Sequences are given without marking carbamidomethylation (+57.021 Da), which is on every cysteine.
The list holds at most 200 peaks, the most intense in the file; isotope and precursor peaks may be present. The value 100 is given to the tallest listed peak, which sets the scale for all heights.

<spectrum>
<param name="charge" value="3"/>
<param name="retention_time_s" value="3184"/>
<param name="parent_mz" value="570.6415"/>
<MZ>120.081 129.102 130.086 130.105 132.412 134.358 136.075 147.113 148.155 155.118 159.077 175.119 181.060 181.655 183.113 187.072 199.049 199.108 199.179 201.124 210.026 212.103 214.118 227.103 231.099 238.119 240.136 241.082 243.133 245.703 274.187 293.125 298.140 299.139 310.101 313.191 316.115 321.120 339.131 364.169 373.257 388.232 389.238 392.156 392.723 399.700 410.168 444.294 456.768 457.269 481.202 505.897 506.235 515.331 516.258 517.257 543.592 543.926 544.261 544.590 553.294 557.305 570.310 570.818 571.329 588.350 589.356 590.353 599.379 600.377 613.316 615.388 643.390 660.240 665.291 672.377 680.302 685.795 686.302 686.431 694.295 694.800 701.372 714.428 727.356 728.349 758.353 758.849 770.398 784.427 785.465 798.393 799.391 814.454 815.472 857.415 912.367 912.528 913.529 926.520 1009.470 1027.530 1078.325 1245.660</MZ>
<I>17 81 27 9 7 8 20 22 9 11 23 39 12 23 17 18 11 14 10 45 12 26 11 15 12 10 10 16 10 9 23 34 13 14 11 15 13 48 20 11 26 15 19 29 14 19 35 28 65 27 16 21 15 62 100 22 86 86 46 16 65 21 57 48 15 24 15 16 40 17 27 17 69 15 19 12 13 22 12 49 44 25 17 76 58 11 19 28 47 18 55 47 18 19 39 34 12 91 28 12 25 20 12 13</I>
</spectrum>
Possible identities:
1. RFPDPNAPEAQAIRK: 0.99
Modifications: none | Error: +1.0 ppm | Matched intensity: 29% | Cleavages seen: 8 of 14 | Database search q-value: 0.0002 | Organism: Mycobacterium tuberculosis
Annotated peaks: 120.081 [immonium F] | 129.102 [y1-H2O] | 130.086 [y1-NH3] | 130.105 [y1-H2O+i] | 147.113 [y1] | 298.140 [int APE] | 399.700 [b7(2+)] | 456.768 [y8(2+)] | 457.269 [y8(2+)+i] | 516.258 [b4] | 517.257 [b4+i] | 613.316 [b5] | 615.388 [y5] | 686.431 [y6] | 727.356 [b6] | 770.398 [a7] | 798.393 [b7] | 799.391 [b7+i] | 815.472 [y7] | 912.528 [y8] | 913.529 [y8+i]

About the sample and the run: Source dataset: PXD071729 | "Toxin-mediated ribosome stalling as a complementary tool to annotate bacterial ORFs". Species sampled: Mycobacterium tuberculosis H37Rv. Proteins were digested with trypsin. The mass spectrometer used for acquisition was Orbitrap Eclipse.